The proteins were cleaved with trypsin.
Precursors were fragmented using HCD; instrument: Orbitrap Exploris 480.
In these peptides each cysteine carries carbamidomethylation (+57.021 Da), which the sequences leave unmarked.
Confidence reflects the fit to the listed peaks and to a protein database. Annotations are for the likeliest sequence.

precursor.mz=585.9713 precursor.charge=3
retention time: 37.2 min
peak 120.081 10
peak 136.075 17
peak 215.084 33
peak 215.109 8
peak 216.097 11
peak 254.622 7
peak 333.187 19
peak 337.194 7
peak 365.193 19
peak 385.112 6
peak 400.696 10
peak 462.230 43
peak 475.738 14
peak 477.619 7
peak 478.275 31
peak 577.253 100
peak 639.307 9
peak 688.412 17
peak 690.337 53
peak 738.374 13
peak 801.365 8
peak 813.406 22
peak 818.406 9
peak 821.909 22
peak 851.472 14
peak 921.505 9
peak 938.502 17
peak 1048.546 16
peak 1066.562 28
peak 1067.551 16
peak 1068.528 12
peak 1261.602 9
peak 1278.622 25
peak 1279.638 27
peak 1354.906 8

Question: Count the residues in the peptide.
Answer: 16 residues long.

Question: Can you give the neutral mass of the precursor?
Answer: That works out to 1754.892 Da: (m/z − 1.00728) × 3.

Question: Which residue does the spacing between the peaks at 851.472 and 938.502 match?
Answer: Observed difference: 87.030. Matching residue: serine (S). Residue mass: 87.032.

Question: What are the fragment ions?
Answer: 333.187 is y3, 462.230 is y4, 577.253 is y5, 690.337 is y6, 818.406 is y7, 1278.622 is y11, 821.909 is y15^2, 478.275 is b5, 688.412 is b7, 851.472 is b8, 938.502 is b9, 1066.562 is b10, 215.109 is y2-NH3, 801.365 is y7-NH3, 400.696 is y7-H2O^2, 1261.602 is y11-NH3, 813.406 is y15-NH3^2, 1048.546 is b10-H2O, 216.097 is int. SQ, 365.193 is int. GGLH, 136.075 is Imm-Y

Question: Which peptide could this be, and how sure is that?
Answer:
1) IGGLHPLYSQIDETGR	very high

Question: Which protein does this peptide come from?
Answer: Regulation of longevity by E3 ubiquitin-protein ligase (rle-1, O45962), residues 430 to 445.

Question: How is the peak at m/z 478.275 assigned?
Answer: The peak at m/z 478.275 is b5: the first 5 residues (IGGLH), charge 1+.